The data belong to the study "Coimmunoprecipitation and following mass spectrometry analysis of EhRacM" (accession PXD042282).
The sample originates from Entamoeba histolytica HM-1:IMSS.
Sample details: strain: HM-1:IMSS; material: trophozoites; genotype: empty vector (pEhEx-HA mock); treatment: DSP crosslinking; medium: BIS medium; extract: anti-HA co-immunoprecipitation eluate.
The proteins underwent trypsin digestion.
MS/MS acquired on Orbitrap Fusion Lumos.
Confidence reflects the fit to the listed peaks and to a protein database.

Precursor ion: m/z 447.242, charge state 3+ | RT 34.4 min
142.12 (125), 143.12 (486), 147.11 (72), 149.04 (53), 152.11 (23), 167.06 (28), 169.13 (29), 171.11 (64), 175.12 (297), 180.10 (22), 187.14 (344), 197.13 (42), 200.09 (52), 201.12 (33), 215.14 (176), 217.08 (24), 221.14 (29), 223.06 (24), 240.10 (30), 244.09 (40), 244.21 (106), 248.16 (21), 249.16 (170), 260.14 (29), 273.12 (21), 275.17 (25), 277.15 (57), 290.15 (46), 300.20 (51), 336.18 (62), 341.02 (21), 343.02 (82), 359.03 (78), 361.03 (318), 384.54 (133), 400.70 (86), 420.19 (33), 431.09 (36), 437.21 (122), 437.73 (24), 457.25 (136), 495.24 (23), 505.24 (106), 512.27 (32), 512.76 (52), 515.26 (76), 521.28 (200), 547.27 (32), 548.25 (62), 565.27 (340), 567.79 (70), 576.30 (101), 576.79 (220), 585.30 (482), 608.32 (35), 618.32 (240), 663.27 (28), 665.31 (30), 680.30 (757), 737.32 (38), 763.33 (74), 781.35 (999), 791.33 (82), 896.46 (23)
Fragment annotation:
175.12  y1+
515.26  y4+
336.18  y5++
400.70  y6++
457.25  y7++
521.28  y8++
585.30  y9++
171.11  b2+
896.46  y7-NH3+
512.27  y8-H2O++
512.76  y8-NH3++
576.30  y9-H2O++
576.79  y9-NH3++
143.12  a2+
Putative peptide: GIQQLERPNER
Confidence: 99%
Alternative assignments: -
Calculated mass: 1338.7004 Da | Intensity explained: 30% | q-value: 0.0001 | Residues the ladder does not order: G1-I2, P8-E10
Looks chimeric with: ITDQFDR/2 at m/z 447.72, with b2+ 215.14, y2+ 290.15, y3+ 437.21, y4+ 565.27, y5+ 680.30, y6+ 781.35